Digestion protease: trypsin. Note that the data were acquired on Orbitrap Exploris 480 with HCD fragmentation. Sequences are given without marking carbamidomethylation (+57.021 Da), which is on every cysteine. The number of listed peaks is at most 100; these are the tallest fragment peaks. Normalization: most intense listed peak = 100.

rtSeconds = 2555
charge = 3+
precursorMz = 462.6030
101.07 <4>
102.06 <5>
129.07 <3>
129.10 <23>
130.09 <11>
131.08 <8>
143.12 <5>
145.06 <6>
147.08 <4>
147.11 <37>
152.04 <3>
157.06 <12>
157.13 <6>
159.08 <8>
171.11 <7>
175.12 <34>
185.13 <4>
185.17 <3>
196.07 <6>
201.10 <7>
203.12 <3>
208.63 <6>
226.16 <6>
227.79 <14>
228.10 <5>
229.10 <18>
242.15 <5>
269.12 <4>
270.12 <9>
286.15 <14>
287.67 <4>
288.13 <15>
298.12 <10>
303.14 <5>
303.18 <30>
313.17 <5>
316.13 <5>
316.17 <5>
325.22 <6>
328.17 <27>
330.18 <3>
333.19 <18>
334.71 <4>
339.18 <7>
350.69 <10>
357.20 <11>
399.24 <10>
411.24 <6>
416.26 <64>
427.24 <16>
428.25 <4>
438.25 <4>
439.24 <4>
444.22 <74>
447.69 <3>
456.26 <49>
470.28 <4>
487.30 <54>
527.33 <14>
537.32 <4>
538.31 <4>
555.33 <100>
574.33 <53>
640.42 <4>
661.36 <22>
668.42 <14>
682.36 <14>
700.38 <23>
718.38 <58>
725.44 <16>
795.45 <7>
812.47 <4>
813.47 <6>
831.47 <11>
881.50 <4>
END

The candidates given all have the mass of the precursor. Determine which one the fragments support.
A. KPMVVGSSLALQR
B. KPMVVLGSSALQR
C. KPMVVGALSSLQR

The answer is B.

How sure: confident
Peak annotations: 555.33 b5 | 416.26 y3 | 718.38 y7 | 487.30 y4 | 574.33 y5 | 456.26 b4 | 175.12 y1 | 303.18 y2 | 328.17 internal PMV | 700.38 y7-H2O | 661.36 y6 | 229.10 internal PM | 725.44 b7 | 427.24 internal PMVV | 527.33 a5 | 286.15 y2-NH3 | 668.42 b6 | 357.20 b3 | 831.47 y8 | 399.24 y3-NH3 | 350.69 y7-H2O++ | 159.08 internal SA | 131.08 internal SA-CO | 171.11 internal LG | 201.10 internal PM-CO | 339.18 b3-H2O | 226.16 b2 | 145.06 internal GS | 208.63 y3++ | 157.13 internal AL-CO | 143.12 internal LG-CO | 242.15 internal LQ | 334.71 b6++ | 640.42 a6 | 537.32 b5-H2O | 287.67 y5++ | 439.24 b4-NH3 | 438.25 b4-H2O | 538.31 b5-NH3 | 812.47 b8 | 185.13 internal AL | 101.07 imm. Q